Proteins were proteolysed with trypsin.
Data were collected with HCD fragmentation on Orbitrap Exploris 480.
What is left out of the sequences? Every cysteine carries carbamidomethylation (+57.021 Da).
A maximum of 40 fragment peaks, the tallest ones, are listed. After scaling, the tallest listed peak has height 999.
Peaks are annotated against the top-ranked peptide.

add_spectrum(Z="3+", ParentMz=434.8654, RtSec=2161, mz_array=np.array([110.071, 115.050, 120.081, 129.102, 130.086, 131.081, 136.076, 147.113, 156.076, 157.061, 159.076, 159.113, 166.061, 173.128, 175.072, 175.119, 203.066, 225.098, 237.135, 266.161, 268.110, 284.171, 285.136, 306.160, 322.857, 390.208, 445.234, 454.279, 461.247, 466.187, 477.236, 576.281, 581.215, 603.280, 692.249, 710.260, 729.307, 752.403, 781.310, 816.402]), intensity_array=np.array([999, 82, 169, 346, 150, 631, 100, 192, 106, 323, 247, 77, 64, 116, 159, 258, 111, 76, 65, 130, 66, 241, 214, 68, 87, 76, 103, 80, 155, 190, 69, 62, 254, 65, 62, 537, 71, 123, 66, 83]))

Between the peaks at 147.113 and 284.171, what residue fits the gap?
Here the gap is 137.058, a match for histidine (H) with its residue mass of 137.059.

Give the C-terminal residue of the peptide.
That is lysine (K).

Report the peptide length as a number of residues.
Residues: 11.

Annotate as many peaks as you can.
m/z 147.113: y1 +K
m/z 284.171: y2 +H
m/z 454.279: y4 +AV
m/z 816.402: y7 +SQM[+15.9949]
m/z 477.236: y8²⁺ +H
m/z 203.066: b2 +SD
m/z 129.102: y1-H2O
m/z 130.086: y1-NH3
m/z 266.161: y2-H2O
m/z 752.403: y7-CH4SO
m/z 445.234: y8-CH4SO²⁺
m/z 175.072: a2
m/z 110.071: imm H
m/z 120.081: imm F

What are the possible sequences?
SDFHSQM[+15.9949]AVHK (99%)